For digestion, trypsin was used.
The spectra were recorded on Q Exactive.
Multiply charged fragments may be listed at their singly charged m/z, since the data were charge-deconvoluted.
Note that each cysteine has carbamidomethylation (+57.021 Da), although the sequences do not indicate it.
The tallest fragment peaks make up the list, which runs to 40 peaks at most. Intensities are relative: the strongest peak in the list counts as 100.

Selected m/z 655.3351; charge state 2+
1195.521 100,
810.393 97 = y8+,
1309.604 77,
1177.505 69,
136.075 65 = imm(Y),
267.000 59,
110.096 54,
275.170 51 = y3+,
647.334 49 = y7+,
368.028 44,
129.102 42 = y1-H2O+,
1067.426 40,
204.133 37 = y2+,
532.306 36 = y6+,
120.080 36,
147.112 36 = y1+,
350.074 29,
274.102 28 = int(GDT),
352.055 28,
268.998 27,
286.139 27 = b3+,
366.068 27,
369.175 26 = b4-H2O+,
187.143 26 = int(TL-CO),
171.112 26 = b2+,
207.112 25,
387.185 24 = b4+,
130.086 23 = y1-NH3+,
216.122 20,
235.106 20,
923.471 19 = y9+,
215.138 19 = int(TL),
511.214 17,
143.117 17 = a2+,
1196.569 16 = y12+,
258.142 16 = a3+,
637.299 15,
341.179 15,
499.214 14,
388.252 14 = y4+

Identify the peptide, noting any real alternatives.
IGDTLYDGSLAGK, probability 0.99

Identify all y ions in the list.
y1, y2, y3, y4, y6, y7, y8, y9 and y12.